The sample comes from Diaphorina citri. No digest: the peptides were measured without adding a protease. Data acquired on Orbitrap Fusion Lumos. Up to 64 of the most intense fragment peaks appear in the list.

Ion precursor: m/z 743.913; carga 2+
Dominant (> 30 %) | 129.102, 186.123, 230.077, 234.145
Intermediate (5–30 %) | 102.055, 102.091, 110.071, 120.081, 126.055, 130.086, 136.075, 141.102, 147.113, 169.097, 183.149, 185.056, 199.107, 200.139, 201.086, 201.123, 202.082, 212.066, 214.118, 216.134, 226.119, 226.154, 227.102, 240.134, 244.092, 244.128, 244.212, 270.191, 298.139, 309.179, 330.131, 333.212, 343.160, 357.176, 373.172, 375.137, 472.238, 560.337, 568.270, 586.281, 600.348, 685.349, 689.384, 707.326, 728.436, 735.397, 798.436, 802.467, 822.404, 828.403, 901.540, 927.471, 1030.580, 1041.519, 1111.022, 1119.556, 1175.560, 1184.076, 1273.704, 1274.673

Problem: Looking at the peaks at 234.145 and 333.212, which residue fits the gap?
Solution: The gap amounts to 99.067; the matching residue is valine (V) at residue mass 99.068.

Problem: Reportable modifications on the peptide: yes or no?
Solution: The answer is no.

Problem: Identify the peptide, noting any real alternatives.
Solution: NVDKEVIENIVSK
Confidence: very high, 99%
Alternatives: n/a

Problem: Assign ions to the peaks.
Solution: 147.11 y1, 234.15 y2, 333.21 y3, 560.34 y5, 689.38 y6, 802.47 y7, 901.54 y8, 1030.58 y9, 1273.70 y11, 214.12 b2, 586.28 b5, 685.35 b6, 798.44 b7, 927.47 b8, 1041.52 b9, 129.10 y1-18, 130.09 y1-17, 216.13 y2-18, 568.27 b5-18, 186.12 a2, 735.40 prec-17^2, 357.18 internal IEN, 373.17 internal DKE, 472.24 internal VDKE, 102.06 imm E

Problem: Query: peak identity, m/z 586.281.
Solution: Ion b5 is the peak at m/z 586.281: the first 5 residues (NVDKE), charge 1+.

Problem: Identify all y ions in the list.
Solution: y1, y2, y3, y5, y6, y7, y8, y9 and y11.

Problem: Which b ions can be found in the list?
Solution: b2, b5, b6, b7, b8 and b9.